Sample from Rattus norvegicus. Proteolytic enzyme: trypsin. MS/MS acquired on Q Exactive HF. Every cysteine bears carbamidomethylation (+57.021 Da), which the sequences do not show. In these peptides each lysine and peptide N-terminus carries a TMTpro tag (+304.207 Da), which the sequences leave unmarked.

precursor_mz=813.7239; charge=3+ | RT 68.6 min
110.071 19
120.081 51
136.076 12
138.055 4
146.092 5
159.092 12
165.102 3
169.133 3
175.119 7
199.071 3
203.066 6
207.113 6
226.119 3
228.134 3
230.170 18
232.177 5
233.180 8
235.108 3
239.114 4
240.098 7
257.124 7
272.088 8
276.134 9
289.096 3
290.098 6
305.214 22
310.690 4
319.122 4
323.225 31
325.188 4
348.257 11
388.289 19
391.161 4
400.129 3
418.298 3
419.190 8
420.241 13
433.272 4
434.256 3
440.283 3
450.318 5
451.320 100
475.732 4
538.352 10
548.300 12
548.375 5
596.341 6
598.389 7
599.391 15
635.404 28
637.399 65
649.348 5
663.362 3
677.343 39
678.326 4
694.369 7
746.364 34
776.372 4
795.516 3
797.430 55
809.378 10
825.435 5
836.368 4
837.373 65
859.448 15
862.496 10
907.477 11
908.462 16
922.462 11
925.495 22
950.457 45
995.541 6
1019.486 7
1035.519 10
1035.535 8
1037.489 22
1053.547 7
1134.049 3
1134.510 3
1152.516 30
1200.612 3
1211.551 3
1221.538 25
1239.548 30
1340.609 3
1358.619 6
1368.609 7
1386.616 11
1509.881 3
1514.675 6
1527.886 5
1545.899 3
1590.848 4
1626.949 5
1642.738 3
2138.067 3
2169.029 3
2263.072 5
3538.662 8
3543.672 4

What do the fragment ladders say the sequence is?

Since the precursor at m/z 813.7239 has charge 3+, its neutral mass is 2438.150 Da.

We read the y series from the C-terminus, starting from water plus a proton (19.018):
y1 451.320: +432.302 = K(+304.21)
y2 637.399: +186.079 = W
y3 797.430: +160.031 = C(+57.02)
y4 925.495: +128.065 = Q
y5 1053.547: +128.052 = Q
y6 1200.612: +147.065 = F
Gap from the last y ion to MH+: 1238.55 = an open gap

b series from the N-terminal end, starting value H+ (1.007):
b1 420.241: +419.234 = D with the terminal +304.21
b2 548.300: +128.059 = Q
b3 677.343: +129.043 = E
b4 837.373: +160.030 = C(+57.02)
b5 950.457: +113.084 = L/I
b6 1037.489: +87.032 = S
b7 1152.516: +115.027 = D
b8 1239.548: +87.032 = S
b9 1386.616: +147.068 = F
b10 1514.675: +128.059 = Q
b11 1642.738: +128.063 = Q
MH+ minus water minus the last b ion: 778.41 = an open gap

Matched peptide: DQECISDSFQQCWK. Calculated mass: 2438.149 Da. Telling L from I takes more than these masses.

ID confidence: almost certain
Labelled peaks:
- 120.081: imm. F
- 159.092: imm. W
- 203.066: int SD
- 207.113: int SF-CO
- 235.108: int SF
- 257.124: int QQ
- 272.088: int SDS-H2O
- 276.134: int FQ
- 289.096: int QC
- 290.098: int SDS
- 305.214: intact tag
- 310.690: y2-NH3 2+
- 420.241: b1
- 451.320: y1
- 548.300: b2
- 637.399: y2
- 649.348: a3
- 677.343: b3
- 797.430: y3
- 809.378: a4
- 837.373: b4
- 907.477: y4-H2O
- 908.462: y4-NH3
- 922.462: a5
- 925.495: y4
- 950.457: b5
- 1019.486: b6-H2O
- 1037.489: b6
- 1053.547: y5
- 1134.510: b7-H2O
- 1152.516: b7
- 1200.612: y6
- 1211.551: a8
- 1221.538: b8-H2O
- 1239.548: b8
- 1358.619: a9
- 1368.609: b9-H2O
- 1386.616: b9
- 1514.675: b10
- 1642.738: b11